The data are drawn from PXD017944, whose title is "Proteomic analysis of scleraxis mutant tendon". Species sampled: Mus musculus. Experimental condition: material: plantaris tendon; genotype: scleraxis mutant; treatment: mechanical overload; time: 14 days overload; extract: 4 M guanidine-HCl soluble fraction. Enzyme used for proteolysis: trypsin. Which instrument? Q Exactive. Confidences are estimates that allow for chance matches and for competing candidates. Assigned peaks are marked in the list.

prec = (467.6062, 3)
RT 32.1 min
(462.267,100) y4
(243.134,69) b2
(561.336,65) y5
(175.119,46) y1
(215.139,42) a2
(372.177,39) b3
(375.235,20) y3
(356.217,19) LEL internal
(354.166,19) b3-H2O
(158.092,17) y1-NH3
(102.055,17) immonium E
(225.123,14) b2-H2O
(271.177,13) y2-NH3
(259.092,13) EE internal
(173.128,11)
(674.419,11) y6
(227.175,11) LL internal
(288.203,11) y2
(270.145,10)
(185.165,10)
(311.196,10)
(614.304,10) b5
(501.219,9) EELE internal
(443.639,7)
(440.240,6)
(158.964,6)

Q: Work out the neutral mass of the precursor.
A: 1399.797 Da, calculated as (m/z − 1.00728) × 3.

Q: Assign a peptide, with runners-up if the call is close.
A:
1) LEELELLVSSLR [99%]

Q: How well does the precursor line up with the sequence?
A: The m/z calculates to 467.6047, so the error is +3.2 ppm.

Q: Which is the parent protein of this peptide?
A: Tenascin (Tnc, Q80YX1), residues 126 to 137.

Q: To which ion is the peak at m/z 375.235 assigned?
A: Assignment for m/z 375.235: y3, i.e. the last 3 residues (SLR), charge 1+.